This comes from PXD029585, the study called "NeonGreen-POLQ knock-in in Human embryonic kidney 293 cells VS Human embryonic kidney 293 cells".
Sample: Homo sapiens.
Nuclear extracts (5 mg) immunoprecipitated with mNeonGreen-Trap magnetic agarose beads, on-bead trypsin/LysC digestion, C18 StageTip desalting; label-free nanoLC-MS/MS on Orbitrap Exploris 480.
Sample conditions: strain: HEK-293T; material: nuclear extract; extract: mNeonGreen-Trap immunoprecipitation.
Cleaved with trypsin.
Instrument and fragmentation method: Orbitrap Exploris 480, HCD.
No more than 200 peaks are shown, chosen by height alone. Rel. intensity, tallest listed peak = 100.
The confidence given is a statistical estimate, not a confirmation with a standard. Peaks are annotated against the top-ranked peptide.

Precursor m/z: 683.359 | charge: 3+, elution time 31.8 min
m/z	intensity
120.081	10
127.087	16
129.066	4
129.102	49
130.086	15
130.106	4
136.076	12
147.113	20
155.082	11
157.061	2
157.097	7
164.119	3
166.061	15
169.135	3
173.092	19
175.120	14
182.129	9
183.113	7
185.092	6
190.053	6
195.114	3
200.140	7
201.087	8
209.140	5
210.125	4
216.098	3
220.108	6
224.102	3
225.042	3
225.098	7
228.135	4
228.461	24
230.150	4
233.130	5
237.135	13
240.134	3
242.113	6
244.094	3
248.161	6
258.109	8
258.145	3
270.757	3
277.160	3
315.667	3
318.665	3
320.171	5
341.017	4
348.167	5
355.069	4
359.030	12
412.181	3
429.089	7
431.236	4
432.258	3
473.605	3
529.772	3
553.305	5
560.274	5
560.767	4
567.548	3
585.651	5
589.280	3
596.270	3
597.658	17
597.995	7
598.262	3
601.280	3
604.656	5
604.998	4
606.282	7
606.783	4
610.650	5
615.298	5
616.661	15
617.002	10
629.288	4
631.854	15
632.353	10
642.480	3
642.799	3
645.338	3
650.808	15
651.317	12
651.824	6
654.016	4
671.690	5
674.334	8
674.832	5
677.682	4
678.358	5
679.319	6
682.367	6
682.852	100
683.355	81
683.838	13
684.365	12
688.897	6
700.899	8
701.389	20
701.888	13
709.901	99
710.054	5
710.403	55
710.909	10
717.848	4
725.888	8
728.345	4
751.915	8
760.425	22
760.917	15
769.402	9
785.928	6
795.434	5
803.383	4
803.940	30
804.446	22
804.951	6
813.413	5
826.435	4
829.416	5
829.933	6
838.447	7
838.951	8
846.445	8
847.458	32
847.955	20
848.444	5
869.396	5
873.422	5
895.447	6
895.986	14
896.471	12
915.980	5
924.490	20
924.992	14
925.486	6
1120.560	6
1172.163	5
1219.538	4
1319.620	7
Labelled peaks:
173.092: a2+
175.120: y1+
201.087: b2+
224.102: int GPS-H2O
242.113: int GPS
258.109: b3+
597.658: y18+++
597.995: y18+++ M+1
677.682: parent-NH3+++
683.355: parent+++
700.899: y14-H2O++
701.389: y14-NH3++
701.888: y14-NH3++ M+1
709.901: y14++
710.403: y14++ M+1
710.909: y14++ M+2
751.915: y15-NH3++
760.425: y15++
795.434: y16-NH3++
803.940: y16++
804.446: y16++ M+1
804.951: y16++ M+2
838.447: y17-H2O++
838.951: y17-NH3++
847.458: y17++
847.955: y17++ M+1
895.986: y18++
915.980: y19-NH3++
924.490: y19++
924.992: y19++ M+1
925.486: y19++ M+2
Candidate: AEGPSSTPSSAAGPRPPRLGR
How sure: 90%
Other candidates: none
Modifications: none
Formula: C85H142N30O29
Theoretical neutral mass: 2047.0559 Da
Backbone bonds with an ion: 7 of 20
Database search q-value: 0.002